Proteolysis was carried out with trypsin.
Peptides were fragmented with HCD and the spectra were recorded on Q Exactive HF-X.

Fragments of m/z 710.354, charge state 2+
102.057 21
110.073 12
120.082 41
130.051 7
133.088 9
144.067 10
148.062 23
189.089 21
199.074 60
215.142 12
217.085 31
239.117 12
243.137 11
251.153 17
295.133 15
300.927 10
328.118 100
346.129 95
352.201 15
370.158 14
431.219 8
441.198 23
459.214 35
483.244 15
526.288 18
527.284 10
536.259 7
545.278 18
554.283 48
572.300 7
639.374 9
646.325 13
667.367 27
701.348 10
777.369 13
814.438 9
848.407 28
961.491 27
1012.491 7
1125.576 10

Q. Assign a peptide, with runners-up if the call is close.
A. DTEILAMTHLFE [99%]

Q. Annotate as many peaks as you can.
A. 328.118: b3-H2O, 346.129: b3, 199.074: b2-H2O, 554.283: b5-H2O, 120.082: immonium F, 459.214: b4, 217.085: b2, 848.407: y7, 961.491: y8, 441.198: b4-H2O, 148.062: y1, 189.089: a2, 102.057: immonium E, 545.278: y4, 251.153: internal HL, 295.133: y2, 352.201: internal THL, 483.244: internal MTHL, 370.158: internal MTH, 777.369: y6, 646.325: y5, 239.117: internal TH, 110.073: immonium H, 215.142: internal EI-CO, 243.137: internal EI, 1125.576: b10, 701.348: prec-H2O++, 431.219: a4, 572.300: b5, 130.051: y1-H2O, 1012.491: b9

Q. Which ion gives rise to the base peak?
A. The identity of the m/z 328.118 peak is b3-H2O: the first 3 residues (DTE), charge 1+ after loss of water.

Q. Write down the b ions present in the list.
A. b2, b3, b4, b5, b9 and b10.

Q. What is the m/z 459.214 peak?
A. m/z 459.214 represents b4, namely the first 4 residues (DTEI), charge 1+.